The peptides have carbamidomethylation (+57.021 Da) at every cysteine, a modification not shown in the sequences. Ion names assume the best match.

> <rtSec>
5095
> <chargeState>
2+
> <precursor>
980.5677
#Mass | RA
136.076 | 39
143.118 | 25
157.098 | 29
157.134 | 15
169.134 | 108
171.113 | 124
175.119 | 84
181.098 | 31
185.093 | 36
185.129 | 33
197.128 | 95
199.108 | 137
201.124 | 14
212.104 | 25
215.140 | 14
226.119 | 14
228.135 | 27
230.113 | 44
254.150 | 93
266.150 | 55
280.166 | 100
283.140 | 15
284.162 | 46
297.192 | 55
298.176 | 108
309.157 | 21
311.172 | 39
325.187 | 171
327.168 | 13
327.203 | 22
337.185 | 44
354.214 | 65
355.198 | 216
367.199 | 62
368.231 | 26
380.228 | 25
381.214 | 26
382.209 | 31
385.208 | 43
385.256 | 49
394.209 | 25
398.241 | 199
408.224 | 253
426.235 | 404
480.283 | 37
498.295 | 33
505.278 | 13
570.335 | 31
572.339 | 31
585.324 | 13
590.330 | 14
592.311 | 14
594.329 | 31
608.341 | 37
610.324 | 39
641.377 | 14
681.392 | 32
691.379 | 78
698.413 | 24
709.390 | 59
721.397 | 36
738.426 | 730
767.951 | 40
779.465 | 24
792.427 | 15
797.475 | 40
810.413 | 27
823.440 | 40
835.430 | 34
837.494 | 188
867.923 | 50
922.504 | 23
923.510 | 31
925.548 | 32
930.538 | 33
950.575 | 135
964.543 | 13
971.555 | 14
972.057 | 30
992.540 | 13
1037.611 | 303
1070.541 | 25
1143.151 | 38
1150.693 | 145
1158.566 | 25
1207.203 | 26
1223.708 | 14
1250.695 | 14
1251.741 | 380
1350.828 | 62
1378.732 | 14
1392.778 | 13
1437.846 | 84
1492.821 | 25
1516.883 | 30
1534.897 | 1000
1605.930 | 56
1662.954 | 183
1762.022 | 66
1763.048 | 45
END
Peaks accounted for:
1534.897 y16
738.426 y8
426.235 b5
1251.741 y13
1037.611 y11
408.224 b5-H2O
355.198 b4
398.241 a5
837.494 y9
1662.954 y18
325.187 internal PVGA
1150.693 y12
199.108 b2
950.575 y10
171.113 a2
298.176 b3
169.134 internal PV-CO
280.166 b3-H2O
197.128 internal PV
254.150 internal PVG
175.119 y1
1437.846 y15
691.379 b8-H2O
1762.022 y19
709.390 b8
1605.930 y17
266.150 internal PSV-H2O
385.256 y3
284.162 internal PSV
337.185 b4-H2O
385.208 internal PSVT
767.951 y16++
610.324 b7
721.397 y8-NH3
185.093 internal PS
498.295 internal PSVTL
681.392 a8
181.098 b2-H2O
570.335 y6
1516.883 y16-H2O
972.057 parent-NH3++
157.098 internal VG
228.135 internal VGA
368.231 y3-NH3
327.203 a4
283.140 internal PAGG
792.427 b9-H2O
641.377 y7
201.124 internal VT
215.140 internal TL
226.119 internal GAP
592.311 b7-H2O
971.555 parent-H2O++
505.278 b6-H2O
585.324 internal PSVTLS
992.540 b11-H2O
Interpretation: TPVGAPSVTLSLVPAGGAPLR, confident
Molecular formula: C88H150N24O26; Intensity explained: 82%; Bonds covered: 16 of 20; Source protein: Bacterial Ig-like domain (Group 1)/fibronectin type III domain protein (MXAN_5837, Q1D049); Measured neutral mass: 1959.121 Da

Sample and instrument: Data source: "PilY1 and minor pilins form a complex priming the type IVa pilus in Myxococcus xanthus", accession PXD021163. The biological material was derived from Myxococcus xanthus DK 1622. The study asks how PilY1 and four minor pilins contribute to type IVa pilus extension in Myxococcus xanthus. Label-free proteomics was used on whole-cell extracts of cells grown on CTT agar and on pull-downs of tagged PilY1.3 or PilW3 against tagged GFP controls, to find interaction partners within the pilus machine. Recorded for this sample: strain: DK1622 derivative. Proteolytic enzyme: trypsin. Recorded on Q Exactive.